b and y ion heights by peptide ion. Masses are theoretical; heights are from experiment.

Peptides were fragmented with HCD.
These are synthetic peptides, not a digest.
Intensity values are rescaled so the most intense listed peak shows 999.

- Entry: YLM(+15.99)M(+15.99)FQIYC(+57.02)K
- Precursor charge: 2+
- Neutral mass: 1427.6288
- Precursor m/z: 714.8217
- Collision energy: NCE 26
#Peak m/z	RA	Ion
147.113	149	y_1
277.155	260	b_2
307.143	453	y_2
424.190	241	b_3
470.207	628	y_3
503.230	17	y_7(2+)
571.225	98	b_4
576.748	999	y_8(2+)
583.291	295	y_4
633.290	359	y_9(2+)
711.349	220	y_5
718.294	72	b_5
846.352	161	b_6
858.418	316	y_6
959.437	182	b_7
1005.453	441	y_7
1122.500	60	b_8
1152.489	496	y_8
1265.573	33	y_9
1282.531	22	b_9
//

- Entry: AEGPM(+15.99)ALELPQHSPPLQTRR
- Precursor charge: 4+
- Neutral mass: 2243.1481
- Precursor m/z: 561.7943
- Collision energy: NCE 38
#Peak m/z	RA	Ion
175.119	374	y_1
201.087	187	b_2
258.108	55	b_3
364.540	130	y_9(3+)
385.735	72	y_6(2+)
407.227	27	y_10(3+)
434.262	508	y_7(2+)
439.578	394	y_11(3+)
477.272	151	y_12(3+)
477.778	555	y_8(2+)
520.286	79	y_13(3+)
546.307	532	y_9(2+)
557.981	72	y_14(3+)
560.326	29	y_4
581.660	59	y_15(3+)
610.336	160	y_10(2+)
658.863	999	y_11(2+)
715.405	236	y_12(2+)
779.926	384	y_13(2+)
786.380	30	b_15(2+)
867.516	98	y_7
871.987	182	y_15(2+)
945.504	33	y_16(2+)
954.548	31	y_8
//

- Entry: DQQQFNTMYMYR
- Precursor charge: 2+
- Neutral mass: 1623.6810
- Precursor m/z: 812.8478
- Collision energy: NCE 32
#Peak m/z	RA	Ion
175.119	361	y_1
244.093	663	b_2
338.182	266	y_2
372.151	224	b_3
469.223	305	y_3
500.210	162	b_4
632.286	453	y_4
763.327	352	y_5
864.374	370	y_6
978.417	748	y_7
1125.486	999	y_8
1253.544	530	y_9
1381.603	227	y_10
//

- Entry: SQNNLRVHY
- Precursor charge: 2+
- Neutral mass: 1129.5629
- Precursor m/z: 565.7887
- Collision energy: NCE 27
#Peak m/z	RA	Ion
182.081	270	y_1
216.098	230	b_2
319.140	226	y_2
475.252	361	b_8(2+)
522.273	60	y_8(2+)
557.268	999	b_5
574.310	89	y_4
713.369	133	b_6
801.437	72	y_6
812.437	249	b_7
915.480	508	y_7
//

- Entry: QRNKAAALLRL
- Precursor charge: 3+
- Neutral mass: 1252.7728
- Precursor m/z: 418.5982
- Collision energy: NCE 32
#Peak m/z	RA	Ion
132.102	27	y_1
257.689	28	y_4(2+)
264.156	48	b_4(2+)
285.167	71	b_2
288.203	108	y_2
293.208	6	y_5(2+)
299.675	385	b_5(2+)
335.193	140	b_6(2+)
370.712	32	b_7(2+)
399.210	118	b_3
401.287	481	y_3
427.254	22	b_8(2+)
428.292	7	y_8(2+)
514.371	577	y_4
527.305	345	b_4
563.364	26	y_10(2+)
585.408	914	y_5
598.342	120	b_5
656.445	999	y_6
669.379	37	b_6
727.482	206	y_7
740.416	31	b_7
//

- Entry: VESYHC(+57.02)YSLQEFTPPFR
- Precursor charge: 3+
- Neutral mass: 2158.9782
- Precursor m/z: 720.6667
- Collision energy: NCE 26
#Peak m/z	RA	Ion
175.119	22	y_1
229.118	131	b_2
258.650	278	y_4(2+)
309.174	40	y_5(2+)
419.240	119	y_3
511.259	41	y_8(2+)
513.703	84	b_8(2+)
516.293	999	y_4
570.245	64	b_9(2+)
616.273	40	b_5
617.341	480	y_5
634.274	171	b_10(2+)
698.796	291	b_11(2+)
764.409	497	y_6
772.330	15	b_12(2+)
776.303	36	b_6
822.854	75	b_13(2+)
893.452	485	y_7
939.367	96	b_7
966.441	55	y_15(2+)
1021.510	168	y_8
1026.399	233	b_8
1030.962	21	y_16(2+)
1139.483	208	b_9
1267.541	118	b_10
1396.584	125	b_11
1644.700	14	b_13
//

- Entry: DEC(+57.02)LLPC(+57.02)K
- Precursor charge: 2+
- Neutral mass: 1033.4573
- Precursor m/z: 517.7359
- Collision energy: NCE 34
#Peak m/z	RA	Ion
147.113	549	y_1
245.077	185	b_2
307.143	172	y_2
395.701	39	y_6(2+)
404.196	999	y_3
405.107	267	b_3
517.280	652	y_4
630.364	111	y_5
790.395	168	y_6
//

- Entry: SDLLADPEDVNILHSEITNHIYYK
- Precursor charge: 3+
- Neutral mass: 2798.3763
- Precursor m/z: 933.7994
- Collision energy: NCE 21
#Peak m/z	RA	Ion
203.066	15	b_2
316.150	425	b_3
429.234	228	b_4
473.239	14	y_3
500.271	196	b_5
615.298	213	b_6
702.849	11	y_11(2+)
759.391	14	y_12(2+)
872.954	31	y_14(2+)
922.489	26	y_15(2+)
980.002	13	y_16(2+)
1044.523	40	y_17(2+)
1055.489	11	b_10
1093.050	999	y_18(2+)
1150.563	763	y_19(2+)
1186.082	781	y_20(2+)
1242.624	146	y_21(2+)
1267.632	13	y_10
//

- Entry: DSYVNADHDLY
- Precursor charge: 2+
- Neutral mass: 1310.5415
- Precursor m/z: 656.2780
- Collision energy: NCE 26
#Peak m/z	RA	Ion
182.081	529	y_1
203.066	153	b_2
295.165	31	y_2
366.130	476	b_3
424.183	7	y_7(2+)
465.198	177	b_4
473.717	35	y_8(2+)
509.199	65	b_9(2+)
547.251	99	y_4
555.249	111	y_9(2+)
565.741	12	b_10(2+)
579.241	20	b_5
650.278	40	b_6
662.278	136	y_5
733.315	183	y_6
847.358	999	y_7
902.364	22	b_8
946.427	583	y_8
1017.391	235	b_9
1109.490	153	y_9
1130.475	380	b_10
//

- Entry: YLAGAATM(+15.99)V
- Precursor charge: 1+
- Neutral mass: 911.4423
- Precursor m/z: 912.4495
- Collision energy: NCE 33
#Peak m/z	RA	Ion
265.122	999	y_2
277.155	420	b_2
348.192	130	b_3
366.169	802	y_3
405.213	221	b_4
437.206	233	y_4
476.250	330	b_5
508.244	42	y_5
565.265	61	y_6
636.302	72	y_7
648.335	80	b_7
749.386	35	y_8
795.371	19	b_8
//

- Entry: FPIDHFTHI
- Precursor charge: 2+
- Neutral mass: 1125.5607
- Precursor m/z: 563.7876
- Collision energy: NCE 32
#Peak m/z	RA	Ion
132.102	63	y_1
245.128	242	b_2
269.161	312	y_2
327.672	44	y_5(2+)
370.208	143	y_3
385.185	80	y_6(2+)
441.727	109	y_7(2+)
473.239	64	b_4
490.253	999	y_8(2+)
498.240	103	b_8(2+)
517.277	151	y_4
610.298	169	b_5
654.336	252	y_5
757.367	72	b_6
769.363	471	y_6
858.414	102	b_7
882.447	392	y_7
979.500	144	y_8
995.473	42	b_8
//